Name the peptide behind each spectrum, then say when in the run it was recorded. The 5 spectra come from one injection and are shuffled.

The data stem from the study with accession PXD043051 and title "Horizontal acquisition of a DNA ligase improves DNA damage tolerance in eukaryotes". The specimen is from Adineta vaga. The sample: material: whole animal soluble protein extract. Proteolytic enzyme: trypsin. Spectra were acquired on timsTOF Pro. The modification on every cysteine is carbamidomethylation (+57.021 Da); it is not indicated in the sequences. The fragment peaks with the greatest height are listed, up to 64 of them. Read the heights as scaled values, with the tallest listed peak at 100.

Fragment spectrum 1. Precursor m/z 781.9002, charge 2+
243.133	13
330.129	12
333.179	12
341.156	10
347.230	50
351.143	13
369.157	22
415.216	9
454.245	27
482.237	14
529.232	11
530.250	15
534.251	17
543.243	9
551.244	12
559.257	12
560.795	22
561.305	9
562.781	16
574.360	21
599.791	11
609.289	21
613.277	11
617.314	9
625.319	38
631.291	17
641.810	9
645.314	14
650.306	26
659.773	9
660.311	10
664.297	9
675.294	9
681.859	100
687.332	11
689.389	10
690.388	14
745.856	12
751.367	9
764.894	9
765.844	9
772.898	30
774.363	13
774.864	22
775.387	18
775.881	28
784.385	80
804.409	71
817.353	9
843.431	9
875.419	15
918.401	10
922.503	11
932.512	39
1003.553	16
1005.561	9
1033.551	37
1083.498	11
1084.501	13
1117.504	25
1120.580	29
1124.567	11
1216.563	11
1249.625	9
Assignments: 347.230 y3 | 574.360 y5 | 689.389 y6 | 804.409 y7 | 932.512 y8 | 1033.551 y9 | 1120.580 y10 | 560.795 y10++ | 1249.625 y11 | 625.319 y11++ | 681.859 y12++ | 530.250 b5 | 631.291 b6 | 1117.504 b10 | 559.257 b10++ | 1216.563 b11 | 613.277 b6-H2O | 599.791 b11-H2O++ | 650.306 b12-H2O++ | 772.898 prec-H2O++ | 243.133 internal-EI
Putative IDs:
1. AEIESTKDDQVTVK, 99%
tR = 19.6 min

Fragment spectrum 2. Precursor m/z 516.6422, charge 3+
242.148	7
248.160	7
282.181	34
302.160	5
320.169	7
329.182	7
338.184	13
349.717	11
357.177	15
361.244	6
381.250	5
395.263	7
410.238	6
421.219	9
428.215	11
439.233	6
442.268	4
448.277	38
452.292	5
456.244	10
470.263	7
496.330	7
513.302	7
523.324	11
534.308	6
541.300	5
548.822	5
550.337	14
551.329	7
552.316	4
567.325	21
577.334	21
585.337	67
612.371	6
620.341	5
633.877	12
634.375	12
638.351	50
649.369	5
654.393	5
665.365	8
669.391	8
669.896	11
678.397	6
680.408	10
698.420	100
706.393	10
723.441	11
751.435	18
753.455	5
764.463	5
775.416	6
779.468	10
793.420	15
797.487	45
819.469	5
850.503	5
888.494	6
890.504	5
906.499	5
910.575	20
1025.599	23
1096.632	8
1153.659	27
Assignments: 248.160 y2 | 361.244 y3 | 448.277 y4 | 585.337 y5 | 698.420 y6 | 349.717 y6++ | 797.487 y7 | 910.575 y8 | 1025.599 y9 | 513.302 y9++ | 1096.632 y10 | 548.822 y10++ | 1153.659 y11 | 577.334 y11++ | 633.877 y12++ | 669.391 y13++ | 282.181 b3 | 395.263 b4 | 452.292 b5 | 523.324 b6 | 638.351 b7 | 751.435 b8 | 850.503 b9 | 567.325 y5-H2O | 680.408 y6-H2O | 779.468 y7-H2O | 620.341 b7-H2O | 723.441 a8 | 242.148 internal-ALG | 320.169 internal-LHS-H2O | 338.184 internal-LHS | 357.177 internal-LGAD | 439.233 internal-HSLT | 634.375 y12++ isotope | 669.896 y13++ isotope
Putative IDs:
1. PLALGADLVLHSLTK, 99%
tR = 74.3 min

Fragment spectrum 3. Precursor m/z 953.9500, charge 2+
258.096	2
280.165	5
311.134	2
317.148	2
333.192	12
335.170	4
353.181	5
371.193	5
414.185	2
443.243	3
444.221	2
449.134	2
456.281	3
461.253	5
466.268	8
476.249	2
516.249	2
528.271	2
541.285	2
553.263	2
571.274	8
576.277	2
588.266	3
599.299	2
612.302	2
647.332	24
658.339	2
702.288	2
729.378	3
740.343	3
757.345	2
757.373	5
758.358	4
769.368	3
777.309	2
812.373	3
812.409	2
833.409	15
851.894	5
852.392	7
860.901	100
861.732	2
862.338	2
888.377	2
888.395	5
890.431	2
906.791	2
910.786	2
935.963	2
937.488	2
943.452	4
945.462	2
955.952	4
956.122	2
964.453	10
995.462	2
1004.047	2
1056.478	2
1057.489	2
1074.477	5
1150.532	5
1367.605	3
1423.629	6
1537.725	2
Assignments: 333.192 y2 | 461.253 y3 | 647.332 y4 | 833.409 y5 | 964.453 y6 | 1150.532 y7 | 1423.629 y10 | 812.373 y12++ | 860.901 y13++ | 371.193 b4 | 757.373 b8 | 943.452 b9 | 443.243 y3-H2O | 444.221 y3-NH3 | 851.894 y13-H2O++ | 852.392 y13-NH3++ | 353.181 b4-H2O | 466.268 b5-H2O | 1056.478 b10-H2O | 729.378 a8 | 571.274 internal-PSIGSE | 1057.489 b10-H2O isotope
Putative IDs:
1. SVPSIGSEWMWWQWK, 99%
tR = 92.7 min

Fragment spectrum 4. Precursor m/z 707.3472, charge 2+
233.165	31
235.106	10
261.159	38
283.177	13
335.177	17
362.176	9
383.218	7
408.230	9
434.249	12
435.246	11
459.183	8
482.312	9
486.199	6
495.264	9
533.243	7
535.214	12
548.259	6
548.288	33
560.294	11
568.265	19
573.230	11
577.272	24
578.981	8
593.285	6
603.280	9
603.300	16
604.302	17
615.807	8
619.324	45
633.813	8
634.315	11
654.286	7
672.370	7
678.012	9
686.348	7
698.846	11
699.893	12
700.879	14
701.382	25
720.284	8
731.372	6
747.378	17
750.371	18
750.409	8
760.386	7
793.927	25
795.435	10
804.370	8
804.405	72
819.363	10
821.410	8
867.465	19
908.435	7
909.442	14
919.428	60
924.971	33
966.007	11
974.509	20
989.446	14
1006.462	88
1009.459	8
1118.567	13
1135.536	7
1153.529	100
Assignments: 335.177 y3 | 434.249 y4 | 548.288 y5 | 619.324 y6 | 747.378 y7 | 804.405 y8 | 919.428 y9 | 1006.462 y10 | 1153.529 y11 | 577.272 y11++ | 633.813 y12++ | 261.159 b2 | 408.230 b3 | 495.264 b4 | 989.446 y10-NH3 | 1135.536 y11-H2O | 568.265 y11-H2O++ | 233.165 a2 | 698.846 prec-NH3++ | 634.315 y12++ isotope
Putative IDs:
1. FLFSDGQANVGMK, 99%
tR = 55.7 min

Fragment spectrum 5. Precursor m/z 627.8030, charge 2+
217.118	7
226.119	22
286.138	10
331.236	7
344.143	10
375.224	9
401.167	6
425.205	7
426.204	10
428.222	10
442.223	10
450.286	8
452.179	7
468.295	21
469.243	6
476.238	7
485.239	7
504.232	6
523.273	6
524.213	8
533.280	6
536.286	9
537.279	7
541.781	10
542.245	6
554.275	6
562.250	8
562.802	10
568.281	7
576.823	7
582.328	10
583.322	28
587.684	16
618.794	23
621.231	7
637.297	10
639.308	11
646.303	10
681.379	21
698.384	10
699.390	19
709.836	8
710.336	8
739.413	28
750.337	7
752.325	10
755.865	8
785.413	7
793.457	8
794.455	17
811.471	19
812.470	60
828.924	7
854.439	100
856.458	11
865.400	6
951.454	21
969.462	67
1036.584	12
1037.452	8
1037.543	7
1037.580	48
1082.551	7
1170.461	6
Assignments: 331.236 y3 | 468.295 y4 | 583.322 y5 | 739.413 y7 | 854.439 y8 | 969.462 y9 | 485.239 y9++ | 1082.551 y10 | 541.781 y10++ | 286.138 b3 | 401.167 b4 | 1037.452 b10 | 450.286 y4-H2O | 951.454 y9-H2O | 476.238 y9-H2O++ | 618.794 prec-H2O++
Putative IDs:
1. GDLDN[Deamidated]GVDHLAK, 99%
tR = 28.7 min